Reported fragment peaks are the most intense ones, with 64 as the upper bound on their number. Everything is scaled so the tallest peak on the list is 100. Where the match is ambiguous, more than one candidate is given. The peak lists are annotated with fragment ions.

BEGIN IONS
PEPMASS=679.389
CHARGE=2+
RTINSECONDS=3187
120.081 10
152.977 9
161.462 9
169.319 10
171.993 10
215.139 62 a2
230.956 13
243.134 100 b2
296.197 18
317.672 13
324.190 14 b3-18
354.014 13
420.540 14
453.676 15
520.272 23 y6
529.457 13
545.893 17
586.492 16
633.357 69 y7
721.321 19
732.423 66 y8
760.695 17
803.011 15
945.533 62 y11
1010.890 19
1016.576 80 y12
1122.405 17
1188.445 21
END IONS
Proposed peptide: ELVAGGVVLTGGSAK
P(correct): 0.90
PTMs: none
Chemical formula: C59H104N16O20
Share of listed intensity explained: 62%
Bonds covered: 6 of 14
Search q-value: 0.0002
Protein: Cell division protein FtsA (ftsA, A0A2K8U3F7)
Protein positions: 319-333
Organism: Candidatus Thiodictyon

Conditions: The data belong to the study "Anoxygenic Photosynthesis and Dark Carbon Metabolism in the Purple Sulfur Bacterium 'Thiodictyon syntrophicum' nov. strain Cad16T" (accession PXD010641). The analysed material came from Candidatus Thiodictyon syntrophicum str. Cad16. Purple sulfur bacterium str. Cad16T cultures were incubated in dialysis bags in the Lake Cadagno chemocline for three months. Samples were taken during day (light) and night (dark) to compare the proteome by label-free quantitative proteomics. Experimental condition: strain: Cad16T; genome: GCA_002813775.1; material: cells from in situ dialysis bag culture; medium: autotrophic Pfennig's medium II; setting: Lake Cadagno chemocline, in situ. Proteins were proteolysed with trypsin. Acquired on Q Exactive with HCD.